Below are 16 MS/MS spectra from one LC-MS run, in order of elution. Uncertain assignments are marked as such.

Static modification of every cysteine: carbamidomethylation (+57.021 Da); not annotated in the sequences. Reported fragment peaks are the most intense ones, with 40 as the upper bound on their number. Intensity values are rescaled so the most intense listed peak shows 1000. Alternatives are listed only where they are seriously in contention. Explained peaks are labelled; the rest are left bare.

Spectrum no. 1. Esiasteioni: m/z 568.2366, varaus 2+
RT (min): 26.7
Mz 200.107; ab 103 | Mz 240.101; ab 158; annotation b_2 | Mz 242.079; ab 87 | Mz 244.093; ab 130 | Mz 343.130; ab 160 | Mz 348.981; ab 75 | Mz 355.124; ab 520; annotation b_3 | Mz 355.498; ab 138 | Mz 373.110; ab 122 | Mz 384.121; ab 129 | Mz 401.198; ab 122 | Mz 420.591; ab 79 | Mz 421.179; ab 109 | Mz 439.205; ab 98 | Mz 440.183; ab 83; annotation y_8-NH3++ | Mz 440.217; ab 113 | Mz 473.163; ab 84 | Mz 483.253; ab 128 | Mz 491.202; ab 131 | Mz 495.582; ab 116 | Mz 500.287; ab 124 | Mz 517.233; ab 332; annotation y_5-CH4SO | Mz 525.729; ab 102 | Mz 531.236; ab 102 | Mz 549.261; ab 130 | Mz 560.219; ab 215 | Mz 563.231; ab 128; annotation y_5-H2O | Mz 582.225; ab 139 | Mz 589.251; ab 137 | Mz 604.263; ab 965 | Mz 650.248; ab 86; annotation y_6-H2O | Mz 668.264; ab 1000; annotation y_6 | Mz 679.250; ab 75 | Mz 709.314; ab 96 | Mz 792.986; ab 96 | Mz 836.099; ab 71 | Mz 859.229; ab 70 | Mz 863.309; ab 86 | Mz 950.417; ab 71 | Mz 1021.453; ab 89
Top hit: [-17.0265]-QQDLSGDM[+15.9949]SR (confidence 0.85); or something else (confidence 0.15)
Intensity explained: 34% | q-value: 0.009

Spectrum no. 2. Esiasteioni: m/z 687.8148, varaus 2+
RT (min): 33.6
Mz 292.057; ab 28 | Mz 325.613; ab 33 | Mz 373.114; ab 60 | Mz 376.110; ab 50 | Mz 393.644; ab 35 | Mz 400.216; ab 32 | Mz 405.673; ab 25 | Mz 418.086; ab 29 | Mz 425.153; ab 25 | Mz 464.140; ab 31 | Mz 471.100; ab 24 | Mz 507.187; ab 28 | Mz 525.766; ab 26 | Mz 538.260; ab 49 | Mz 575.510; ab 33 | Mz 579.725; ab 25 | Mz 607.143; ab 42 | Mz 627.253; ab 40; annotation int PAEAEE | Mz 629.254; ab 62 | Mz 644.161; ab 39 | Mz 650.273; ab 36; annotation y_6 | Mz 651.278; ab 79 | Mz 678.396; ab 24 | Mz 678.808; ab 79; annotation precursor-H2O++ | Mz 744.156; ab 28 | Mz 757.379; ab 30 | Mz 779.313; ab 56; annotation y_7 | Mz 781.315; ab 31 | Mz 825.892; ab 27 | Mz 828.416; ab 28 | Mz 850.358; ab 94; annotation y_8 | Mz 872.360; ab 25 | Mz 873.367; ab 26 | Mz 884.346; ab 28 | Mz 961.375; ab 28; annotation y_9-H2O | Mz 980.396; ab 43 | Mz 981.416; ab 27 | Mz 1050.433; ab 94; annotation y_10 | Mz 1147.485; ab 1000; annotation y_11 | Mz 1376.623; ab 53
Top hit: QVPAEAEEMGGEK (confidence 0.90)
Intensity explained: 56% | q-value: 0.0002 | Protein's organism: Escherichia coli

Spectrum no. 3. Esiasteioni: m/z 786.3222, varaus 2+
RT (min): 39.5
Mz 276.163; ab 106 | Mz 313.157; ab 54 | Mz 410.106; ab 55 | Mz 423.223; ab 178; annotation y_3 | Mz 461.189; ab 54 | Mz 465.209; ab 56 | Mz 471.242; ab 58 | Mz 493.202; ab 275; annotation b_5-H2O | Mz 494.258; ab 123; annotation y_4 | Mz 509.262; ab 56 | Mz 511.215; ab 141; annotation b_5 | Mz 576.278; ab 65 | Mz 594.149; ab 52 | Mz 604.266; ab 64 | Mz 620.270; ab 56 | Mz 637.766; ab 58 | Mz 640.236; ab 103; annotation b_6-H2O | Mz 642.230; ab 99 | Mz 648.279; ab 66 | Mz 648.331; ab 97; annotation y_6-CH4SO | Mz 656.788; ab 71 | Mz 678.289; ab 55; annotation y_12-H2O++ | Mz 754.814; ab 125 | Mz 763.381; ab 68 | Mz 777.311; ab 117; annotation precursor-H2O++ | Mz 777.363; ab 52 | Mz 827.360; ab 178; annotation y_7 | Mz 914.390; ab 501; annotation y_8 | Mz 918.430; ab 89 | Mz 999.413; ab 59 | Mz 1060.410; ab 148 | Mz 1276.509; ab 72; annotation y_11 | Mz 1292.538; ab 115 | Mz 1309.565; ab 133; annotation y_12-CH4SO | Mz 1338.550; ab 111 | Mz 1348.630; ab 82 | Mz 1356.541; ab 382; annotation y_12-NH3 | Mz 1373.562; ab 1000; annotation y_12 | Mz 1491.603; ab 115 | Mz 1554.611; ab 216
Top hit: [-17.0265]-QSPNTM[+15.9949]SDM[+15.9949]AAFEK (confidence 0.99)
Intensity explained: 61% | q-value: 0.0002 | Protein's organism: Escherichia coli

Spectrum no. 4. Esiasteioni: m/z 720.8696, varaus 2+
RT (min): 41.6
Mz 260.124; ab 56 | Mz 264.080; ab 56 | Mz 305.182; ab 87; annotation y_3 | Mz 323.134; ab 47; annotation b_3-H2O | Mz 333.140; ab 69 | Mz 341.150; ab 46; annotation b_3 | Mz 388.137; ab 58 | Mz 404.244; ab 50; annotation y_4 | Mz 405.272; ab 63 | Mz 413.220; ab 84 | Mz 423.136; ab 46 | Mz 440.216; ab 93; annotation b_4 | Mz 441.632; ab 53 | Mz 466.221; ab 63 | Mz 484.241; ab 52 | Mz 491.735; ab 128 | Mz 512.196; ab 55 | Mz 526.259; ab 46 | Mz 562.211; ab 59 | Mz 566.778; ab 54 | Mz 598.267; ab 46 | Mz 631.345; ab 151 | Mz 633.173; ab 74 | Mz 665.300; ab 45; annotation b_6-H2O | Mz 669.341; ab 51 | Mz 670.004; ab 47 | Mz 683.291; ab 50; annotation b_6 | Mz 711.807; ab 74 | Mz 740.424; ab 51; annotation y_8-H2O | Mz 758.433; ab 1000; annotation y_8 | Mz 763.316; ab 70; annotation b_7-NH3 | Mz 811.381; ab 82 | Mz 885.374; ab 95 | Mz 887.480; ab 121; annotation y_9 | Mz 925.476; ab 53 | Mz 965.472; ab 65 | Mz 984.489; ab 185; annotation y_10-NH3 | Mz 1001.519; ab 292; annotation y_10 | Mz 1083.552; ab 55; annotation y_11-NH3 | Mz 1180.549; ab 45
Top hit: [-17.0265]-QTQVNEPGTVVASK (confidence 0.90)
Intensity explained: 56% | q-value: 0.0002 | Protein's organism: Escherichia coli

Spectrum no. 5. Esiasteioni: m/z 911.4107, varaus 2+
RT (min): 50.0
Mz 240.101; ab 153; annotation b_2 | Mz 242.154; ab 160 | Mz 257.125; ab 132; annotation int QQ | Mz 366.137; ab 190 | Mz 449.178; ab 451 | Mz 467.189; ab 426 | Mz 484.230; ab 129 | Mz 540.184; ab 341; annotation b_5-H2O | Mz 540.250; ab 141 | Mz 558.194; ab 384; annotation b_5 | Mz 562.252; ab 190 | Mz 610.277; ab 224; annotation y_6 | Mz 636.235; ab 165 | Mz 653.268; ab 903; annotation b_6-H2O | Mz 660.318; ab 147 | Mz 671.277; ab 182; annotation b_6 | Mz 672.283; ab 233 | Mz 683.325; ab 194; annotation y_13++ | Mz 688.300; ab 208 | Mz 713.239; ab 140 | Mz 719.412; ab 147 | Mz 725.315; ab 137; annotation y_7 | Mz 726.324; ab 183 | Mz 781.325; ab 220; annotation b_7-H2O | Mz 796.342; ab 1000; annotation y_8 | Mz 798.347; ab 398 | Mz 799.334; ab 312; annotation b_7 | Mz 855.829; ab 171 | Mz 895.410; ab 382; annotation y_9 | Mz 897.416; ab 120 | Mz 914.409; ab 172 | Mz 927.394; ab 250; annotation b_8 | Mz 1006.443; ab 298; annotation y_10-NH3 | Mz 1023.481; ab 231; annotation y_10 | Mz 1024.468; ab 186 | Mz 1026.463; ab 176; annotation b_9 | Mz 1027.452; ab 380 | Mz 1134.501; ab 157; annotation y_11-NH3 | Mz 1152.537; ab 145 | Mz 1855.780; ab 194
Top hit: [-17.0265]-QQGCTLQQVADASGM[+15.9949]TK (confidence 0.99)
Intensity explained: 55% | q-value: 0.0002 | Protein's organism: Escherichia coli

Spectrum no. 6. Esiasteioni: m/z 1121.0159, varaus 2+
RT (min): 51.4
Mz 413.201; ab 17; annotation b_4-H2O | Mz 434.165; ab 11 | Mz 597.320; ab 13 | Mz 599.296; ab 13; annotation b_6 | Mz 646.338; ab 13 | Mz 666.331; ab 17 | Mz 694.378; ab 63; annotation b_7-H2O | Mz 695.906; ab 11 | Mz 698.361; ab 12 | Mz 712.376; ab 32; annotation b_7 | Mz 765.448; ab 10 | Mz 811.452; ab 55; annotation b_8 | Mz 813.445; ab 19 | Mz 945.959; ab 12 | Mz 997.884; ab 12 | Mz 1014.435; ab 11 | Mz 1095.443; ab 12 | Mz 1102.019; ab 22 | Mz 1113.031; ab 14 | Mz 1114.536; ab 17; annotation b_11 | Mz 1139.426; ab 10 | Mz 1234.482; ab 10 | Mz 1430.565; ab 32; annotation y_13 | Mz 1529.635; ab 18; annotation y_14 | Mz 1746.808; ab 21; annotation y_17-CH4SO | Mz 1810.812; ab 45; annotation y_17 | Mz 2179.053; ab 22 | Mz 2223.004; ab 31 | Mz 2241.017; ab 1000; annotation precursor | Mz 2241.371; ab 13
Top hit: LTDTPAIVSTDADEM[+15.9949]STQMAK (confidence 0.35); or LTDTPAIVSTDADEMSTQM[+15.9949]AK (confidence 0.25); or something else (confidence 0.40)

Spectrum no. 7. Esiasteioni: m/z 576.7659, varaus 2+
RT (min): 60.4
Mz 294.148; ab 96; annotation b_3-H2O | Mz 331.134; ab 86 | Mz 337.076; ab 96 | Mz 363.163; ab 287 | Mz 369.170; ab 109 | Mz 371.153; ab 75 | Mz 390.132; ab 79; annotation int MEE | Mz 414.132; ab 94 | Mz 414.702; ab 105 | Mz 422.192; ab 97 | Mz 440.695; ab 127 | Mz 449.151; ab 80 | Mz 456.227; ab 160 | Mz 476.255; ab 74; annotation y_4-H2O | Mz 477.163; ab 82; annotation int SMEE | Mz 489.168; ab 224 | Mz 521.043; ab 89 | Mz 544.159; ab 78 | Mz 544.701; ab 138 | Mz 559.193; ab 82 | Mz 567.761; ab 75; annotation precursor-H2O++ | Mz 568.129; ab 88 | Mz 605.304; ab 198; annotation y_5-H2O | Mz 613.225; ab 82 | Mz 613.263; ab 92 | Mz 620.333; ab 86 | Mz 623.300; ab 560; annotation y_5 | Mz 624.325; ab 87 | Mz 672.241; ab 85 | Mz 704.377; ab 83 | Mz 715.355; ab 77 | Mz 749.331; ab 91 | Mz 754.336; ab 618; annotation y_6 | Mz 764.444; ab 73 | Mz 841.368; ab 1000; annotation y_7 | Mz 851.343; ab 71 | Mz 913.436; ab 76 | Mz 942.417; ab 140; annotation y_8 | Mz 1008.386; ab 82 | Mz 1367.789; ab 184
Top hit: [-17.0265]-QVTSMEEAFK (confidence 0.90)
Intensity explained: 48% | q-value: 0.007

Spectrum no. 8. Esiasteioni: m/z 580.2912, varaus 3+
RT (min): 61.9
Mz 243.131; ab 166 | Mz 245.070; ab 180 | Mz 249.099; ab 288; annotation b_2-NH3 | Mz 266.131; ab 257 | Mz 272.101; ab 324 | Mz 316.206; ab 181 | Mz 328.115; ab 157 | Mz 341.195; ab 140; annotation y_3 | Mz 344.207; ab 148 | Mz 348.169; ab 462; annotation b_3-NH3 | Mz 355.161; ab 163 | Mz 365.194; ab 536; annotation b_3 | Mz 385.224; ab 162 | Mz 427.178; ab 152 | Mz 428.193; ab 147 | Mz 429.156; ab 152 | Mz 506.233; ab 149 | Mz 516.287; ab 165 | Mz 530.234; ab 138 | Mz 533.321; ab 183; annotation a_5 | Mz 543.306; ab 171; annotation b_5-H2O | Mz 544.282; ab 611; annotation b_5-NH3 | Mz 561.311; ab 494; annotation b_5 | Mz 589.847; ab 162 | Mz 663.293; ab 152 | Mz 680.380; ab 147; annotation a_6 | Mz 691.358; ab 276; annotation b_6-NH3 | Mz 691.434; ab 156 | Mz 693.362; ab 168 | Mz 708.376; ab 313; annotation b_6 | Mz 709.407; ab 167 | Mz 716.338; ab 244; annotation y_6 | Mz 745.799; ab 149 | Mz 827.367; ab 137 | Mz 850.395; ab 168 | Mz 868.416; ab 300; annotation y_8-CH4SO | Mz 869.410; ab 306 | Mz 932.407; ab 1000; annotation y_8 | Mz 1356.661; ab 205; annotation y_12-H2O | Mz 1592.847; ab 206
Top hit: QHVPVFVTDEM[+15.9949]VGHK (confidence 0.90)
Intensity explained: 55% | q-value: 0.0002 | Protein's organism: Escherichia coli

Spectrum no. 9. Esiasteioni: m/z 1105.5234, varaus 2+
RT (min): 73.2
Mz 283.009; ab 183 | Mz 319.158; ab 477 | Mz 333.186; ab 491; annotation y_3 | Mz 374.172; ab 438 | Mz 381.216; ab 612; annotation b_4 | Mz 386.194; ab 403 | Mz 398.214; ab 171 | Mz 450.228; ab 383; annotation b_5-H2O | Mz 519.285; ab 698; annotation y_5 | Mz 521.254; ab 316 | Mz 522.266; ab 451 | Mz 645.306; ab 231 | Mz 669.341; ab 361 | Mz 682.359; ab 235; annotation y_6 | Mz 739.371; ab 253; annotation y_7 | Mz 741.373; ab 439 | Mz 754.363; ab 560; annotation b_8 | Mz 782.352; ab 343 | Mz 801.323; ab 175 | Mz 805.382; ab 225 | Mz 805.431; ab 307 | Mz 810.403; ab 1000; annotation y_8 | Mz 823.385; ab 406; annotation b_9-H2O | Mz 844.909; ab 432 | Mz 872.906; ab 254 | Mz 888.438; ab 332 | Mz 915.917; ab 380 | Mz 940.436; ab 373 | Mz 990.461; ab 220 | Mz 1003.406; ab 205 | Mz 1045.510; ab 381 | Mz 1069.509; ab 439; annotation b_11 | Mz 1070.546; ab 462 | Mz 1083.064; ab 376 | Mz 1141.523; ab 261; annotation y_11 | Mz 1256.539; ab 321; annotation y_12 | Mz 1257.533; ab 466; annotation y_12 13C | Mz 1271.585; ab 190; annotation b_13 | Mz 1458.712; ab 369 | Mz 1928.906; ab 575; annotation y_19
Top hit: [-17.0265]-QAVVSAQSSLDAMEAGYSVGTR (confidence 0.99)
Intensity explained: 45% | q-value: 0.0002 | Protein's organism: Escherichia coli

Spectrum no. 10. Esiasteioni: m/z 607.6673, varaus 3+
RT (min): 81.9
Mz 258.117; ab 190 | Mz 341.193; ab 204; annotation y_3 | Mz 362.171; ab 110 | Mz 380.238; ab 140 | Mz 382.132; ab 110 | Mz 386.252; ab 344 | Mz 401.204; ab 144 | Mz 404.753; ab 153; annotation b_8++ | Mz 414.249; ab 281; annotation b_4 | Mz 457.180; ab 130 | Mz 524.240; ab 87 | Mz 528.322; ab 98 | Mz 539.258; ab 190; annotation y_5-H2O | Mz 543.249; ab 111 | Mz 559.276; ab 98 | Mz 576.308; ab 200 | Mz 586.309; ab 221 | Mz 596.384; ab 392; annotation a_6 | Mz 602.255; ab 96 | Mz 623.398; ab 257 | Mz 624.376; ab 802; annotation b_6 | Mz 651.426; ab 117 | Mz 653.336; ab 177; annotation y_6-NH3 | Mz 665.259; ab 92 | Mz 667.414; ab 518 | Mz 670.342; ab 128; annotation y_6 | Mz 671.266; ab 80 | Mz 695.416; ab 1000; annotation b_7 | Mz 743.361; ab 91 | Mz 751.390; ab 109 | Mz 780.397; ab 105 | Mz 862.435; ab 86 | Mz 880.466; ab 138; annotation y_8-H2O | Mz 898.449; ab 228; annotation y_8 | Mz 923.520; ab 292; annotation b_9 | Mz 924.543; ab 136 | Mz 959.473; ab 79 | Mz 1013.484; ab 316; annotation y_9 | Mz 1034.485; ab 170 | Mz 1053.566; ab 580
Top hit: RGSLPIALDEVITDGHK (confidence 0.90)
Intensity explained: 49% | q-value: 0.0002 | Protein's organism: Escherichia coli

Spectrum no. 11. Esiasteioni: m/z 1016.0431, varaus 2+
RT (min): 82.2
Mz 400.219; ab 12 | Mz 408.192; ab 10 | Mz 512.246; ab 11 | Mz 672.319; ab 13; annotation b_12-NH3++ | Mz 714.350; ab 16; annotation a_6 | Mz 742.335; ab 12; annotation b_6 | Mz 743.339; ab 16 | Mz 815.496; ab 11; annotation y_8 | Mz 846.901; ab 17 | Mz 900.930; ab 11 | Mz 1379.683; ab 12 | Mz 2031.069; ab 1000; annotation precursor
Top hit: KYDFSTPYTISGIQALVK (confidence 0.60); or something else (confidence 0.40)

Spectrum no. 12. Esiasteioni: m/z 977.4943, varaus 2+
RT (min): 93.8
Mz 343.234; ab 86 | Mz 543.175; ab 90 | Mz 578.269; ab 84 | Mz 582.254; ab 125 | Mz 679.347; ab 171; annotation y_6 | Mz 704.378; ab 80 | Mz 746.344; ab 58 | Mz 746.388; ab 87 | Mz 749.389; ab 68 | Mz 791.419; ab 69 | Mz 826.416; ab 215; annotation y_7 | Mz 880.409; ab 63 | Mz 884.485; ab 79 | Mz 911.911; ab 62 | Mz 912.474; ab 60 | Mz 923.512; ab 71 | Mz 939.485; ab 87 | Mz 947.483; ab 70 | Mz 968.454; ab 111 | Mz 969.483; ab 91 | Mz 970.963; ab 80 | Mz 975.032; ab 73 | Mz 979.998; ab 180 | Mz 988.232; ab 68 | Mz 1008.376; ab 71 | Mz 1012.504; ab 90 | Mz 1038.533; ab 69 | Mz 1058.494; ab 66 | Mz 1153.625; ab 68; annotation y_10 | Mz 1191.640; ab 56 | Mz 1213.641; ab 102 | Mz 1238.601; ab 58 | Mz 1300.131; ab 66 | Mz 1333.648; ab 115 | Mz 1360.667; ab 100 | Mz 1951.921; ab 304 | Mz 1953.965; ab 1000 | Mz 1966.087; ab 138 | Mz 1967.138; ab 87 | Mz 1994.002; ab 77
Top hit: EGINCNLTLLFSFAQAR (confidence 0.60); or something else (confidence 0.40)

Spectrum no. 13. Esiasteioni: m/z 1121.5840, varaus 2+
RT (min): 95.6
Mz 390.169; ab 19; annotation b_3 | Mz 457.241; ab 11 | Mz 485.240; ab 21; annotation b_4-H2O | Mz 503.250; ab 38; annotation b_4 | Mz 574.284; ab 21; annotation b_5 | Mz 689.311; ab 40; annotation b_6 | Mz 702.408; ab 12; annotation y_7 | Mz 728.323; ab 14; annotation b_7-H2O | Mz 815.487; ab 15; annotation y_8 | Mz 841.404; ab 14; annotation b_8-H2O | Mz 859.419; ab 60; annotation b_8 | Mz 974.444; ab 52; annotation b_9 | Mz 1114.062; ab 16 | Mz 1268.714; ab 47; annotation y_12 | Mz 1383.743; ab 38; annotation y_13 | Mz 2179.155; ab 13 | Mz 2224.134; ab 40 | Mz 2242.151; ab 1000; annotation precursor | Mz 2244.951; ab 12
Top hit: EM[+15.9949]LIADGIDPNELLNSLAAVK (confidence 0.90)
Intensity explained: 94% | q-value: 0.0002 | Protein's organism: Escherichia coli

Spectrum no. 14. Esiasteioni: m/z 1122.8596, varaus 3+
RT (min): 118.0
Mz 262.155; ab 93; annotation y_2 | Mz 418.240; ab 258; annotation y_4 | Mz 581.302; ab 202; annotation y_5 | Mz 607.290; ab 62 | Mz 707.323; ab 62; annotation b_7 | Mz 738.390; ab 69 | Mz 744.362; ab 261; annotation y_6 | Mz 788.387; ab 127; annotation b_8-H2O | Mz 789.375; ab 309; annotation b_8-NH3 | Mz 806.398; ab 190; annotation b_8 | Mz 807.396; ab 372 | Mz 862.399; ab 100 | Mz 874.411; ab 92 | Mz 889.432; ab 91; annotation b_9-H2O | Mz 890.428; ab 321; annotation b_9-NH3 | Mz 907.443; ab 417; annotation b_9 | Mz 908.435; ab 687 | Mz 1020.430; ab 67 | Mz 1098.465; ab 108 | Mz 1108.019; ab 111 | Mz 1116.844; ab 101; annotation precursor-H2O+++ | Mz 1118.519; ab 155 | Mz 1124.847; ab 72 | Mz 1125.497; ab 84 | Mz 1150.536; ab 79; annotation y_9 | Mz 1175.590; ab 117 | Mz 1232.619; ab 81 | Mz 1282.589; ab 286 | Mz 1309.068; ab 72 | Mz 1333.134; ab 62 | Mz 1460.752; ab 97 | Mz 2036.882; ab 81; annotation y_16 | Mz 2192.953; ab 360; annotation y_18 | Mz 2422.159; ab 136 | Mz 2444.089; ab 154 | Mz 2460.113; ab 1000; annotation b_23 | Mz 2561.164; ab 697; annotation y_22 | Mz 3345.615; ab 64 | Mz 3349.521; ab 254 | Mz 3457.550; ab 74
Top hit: YTNGGLTVTPGIGVQWNSENQNEYYYGVSR (confidence 0.90)
Intensity explained: 58% | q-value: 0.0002 | Protein's organism: Escherichia coli

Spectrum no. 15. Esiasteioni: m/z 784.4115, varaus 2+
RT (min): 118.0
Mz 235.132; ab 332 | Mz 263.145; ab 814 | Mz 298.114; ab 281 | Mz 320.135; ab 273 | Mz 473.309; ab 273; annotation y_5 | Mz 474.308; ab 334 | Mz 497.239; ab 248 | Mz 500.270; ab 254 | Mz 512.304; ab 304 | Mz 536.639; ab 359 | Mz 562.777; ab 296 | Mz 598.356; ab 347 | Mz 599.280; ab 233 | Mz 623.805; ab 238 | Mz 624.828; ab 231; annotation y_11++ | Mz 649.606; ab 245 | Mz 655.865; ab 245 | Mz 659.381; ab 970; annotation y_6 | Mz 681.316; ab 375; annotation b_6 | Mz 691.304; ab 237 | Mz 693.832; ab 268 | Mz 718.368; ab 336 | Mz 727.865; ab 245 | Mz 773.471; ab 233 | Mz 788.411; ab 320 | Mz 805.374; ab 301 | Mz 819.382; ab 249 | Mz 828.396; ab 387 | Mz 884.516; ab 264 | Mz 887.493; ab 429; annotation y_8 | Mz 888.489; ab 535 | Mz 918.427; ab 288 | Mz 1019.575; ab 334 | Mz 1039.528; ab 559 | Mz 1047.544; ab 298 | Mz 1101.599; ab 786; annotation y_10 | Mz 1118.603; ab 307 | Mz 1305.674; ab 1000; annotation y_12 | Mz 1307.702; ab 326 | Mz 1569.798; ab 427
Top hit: YVGFDVDLWAAIAK (confidence 0.90)
Intensity explained: 27% | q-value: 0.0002 | Protein's organism: Escherichia coli

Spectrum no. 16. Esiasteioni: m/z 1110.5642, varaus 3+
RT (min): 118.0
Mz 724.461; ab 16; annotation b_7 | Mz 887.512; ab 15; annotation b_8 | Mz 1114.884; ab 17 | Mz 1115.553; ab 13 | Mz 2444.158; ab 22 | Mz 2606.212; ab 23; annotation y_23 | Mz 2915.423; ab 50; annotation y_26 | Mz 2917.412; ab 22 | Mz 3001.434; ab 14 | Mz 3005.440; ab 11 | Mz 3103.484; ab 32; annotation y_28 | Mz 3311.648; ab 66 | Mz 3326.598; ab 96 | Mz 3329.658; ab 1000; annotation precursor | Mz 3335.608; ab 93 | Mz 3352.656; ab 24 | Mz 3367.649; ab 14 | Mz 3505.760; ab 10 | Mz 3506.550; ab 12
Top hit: LLTSPVLYNGNLVVGDSEGYLHWINVEDGR (confidence 0.60); or something else (confidence 0.40)

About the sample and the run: Sampled organism(s): Escherichia coli. Tryptic digest of E. coli proteins, SCX StageTip fractionation, LC-MS/MS on timsTOF Pro with trapped ion mobility. Experimental condition: run type: fraction series; extract: tryptic digest, SCX StageTip fractionation; fraction: SCX fraction 2. Proteins were digested with trypsin. Spectrometer: timsTOF Pro.